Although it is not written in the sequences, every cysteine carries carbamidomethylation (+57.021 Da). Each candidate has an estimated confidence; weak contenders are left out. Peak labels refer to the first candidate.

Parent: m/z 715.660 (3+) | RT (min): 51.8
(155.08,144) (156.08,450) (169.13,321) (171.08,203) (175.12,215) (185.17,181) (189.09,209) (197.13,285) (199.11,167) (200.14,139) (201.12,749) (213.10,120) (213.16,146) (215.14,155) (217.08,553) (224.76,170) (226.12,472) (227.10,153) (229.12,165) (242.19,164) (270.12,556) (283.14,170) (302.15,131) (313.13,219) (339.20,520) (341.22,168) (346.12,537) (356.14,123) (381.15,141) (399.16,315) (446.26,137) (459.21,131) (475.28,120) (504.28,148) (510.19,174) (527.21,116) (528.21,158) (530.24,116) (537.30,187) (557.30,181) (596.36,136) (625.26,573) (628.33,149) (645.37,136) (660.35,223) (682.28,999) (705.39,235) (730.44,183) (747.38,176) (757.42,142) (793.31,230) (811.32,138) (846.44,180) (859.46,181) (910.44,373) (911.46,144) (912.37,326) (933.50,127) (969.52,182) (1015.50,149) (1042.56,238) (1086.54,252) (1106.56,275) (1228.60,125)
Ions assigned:
156.08 → y(1)
213.10 → y(2)
270.12 → y(3)
399.16 → y(4)
528.21 → y(5)
625.26 → y(6)
313.13 → y(6)++
682.28 → y(7)
811.32 → y(8)
912.37 → y(9)
217.08 → b(2)
346.12 → b(3)
459.21 → b(4)
530.24 → b(5)
757.42 → b(7)
1015.50 → b(9)
1086.54 → b(10)
381.15 → y(4)-H2O
510.19 → y(5)-H2O
793.31 → y(8)-H2O
189.09 → a(2)
155.08 → int. GP
199.11 → int. PE-CO
200.14 → int. AK
201.12 → int. VE-CO
227.10 → int. PE
229.12 → int. VE
356.14 → int. PEE
Sequences that fit: {"TDEIAKVEEAFTEGPEEGGH": "near certain, 99%"}
Calculated monoisotopic mass: 2143.9546 Da
Cleavages seen: 16 of 19
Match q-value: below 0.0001
Observed mass: 2143.958 Da
Order not fixed by the main ion series: T1-D2, K6-V7

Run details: The sample was sourced from Streptomyces peucetius subsp. caesius. The protease used was trypsin. MS2 spectra: HCD, acquired on Q Exactive HF.